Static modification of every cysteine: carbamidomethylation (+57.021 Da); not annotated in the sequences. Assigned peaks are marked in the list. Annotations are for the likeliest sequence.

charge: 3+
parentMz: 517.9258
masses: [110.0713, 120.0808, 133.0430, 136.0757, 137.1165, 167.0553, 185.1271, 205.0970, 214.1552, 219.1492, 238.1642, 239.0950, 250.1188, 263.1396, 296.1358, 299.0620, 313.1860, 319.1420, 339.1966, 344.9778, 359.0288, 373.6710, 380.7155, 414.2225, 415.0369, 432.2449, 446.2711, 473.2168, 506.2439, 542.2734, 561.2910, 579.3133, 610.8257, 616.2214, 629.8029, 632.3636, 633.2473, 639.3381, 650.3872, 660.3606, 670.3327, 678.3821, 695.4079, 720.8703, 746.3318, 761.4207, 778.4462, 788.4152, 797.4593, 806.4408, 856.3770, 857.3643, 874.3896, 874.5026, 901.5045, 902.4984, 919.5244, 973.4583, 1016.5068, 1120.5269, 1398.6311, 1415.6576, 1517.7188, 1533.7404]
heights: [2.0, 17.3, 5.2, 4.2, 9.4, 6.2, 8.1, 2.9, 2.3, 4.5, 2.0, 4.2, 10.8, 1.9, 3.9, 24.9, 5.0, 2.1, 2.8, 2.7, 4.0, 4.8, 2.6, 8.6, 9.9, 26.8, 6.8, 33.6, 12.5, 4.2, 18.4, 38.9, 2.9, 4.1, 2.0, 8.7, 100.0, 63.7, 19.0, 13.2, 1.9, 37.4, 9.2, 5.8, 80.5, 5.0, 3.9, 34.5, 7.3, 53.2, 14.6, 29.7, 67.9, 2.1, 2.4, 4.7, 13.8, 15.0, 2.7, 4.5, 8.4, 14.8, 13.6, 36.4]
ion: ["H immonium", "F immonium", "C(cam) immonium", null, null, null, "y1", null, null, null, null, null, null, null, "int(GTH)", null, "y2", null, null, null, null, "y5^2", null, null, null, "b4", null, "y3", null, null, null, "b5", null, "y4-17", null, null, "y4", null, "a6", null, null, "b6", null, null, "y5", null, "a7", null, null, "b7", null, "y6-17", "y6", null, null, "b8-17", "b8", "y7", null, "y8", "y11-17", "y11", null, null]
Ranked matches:
#1 K(+8.01)GTHFVQLCCQR(+10.01) - near certain, 99%
Monoisotopic mass: 1550.7565 Da | Precursor mass error: -0.6 ppm | Matched intensity: 62% | Backbone bonds with an ion: 9 of 11 | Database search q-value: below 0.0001 | Protein: Methylcrotonoyl-CoA carboxylase beta chain, mitochondrial (MCCC2, Q9HCC0)

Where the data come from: Species: Homo sapiens. Experimental condition: strain: Jurkat T cells with heavy-labelled Raji B cells; material: PD-1-OST affinity-purified complexes from cell lysate; extract: Strep-Tactin affinity purification. Proteins were subjected to digestion with trypsin. Instrument of acquisition: Orbitrap Fusion Lumos. Fragment m/z values are singly charged equivalents where a charge could be assigned, and as recorded otherwise.